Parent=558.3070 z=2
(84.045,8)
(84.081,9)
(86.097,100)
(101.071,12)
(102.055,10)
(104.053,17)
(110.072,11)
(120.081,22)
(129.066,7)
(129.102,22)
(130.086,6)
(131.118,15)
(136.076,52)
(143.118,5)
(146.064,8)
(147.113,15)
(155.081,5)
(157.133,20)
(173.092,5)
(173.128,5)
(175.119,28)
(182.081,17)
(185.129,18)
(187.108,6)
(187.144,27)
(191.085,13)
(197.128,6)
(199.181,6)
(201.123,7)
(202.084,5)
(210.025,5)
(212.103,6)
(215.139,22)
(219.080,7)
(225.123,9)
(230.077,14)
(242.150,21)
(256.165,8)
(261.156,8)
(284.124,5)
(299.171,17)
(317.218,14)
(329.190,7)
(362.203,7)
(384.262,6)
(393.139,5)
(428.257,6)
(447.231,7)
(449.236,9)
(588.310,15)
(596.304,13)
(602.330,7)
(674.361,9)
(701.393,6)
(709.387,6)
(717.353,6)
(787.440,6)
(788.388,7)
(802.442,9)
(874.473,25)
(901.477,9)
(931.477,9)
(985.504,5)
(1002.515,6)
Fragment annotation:
y1 175.119
y5 602.330
y6 717.353
y7 788.388
y8 901.477
b2 215.139
b2-H2O 197.128
a2 187.144
imm. E-H2O 84.045
imm. L/I 86.097
imm. Q 101.071
imm. E 102.055
Proposed peptide: TLLADQGEIR, 0.80; alternatively anything else, 0.20

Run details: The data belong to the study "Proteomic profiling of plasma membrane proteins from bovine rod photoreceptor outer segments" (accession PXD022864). Organisms in this study: Bos taurus and Mus musculus. Peptides were generated by digestion with trypsin. The spectra come from Q Exactive HF, and fragmentation was by HCD.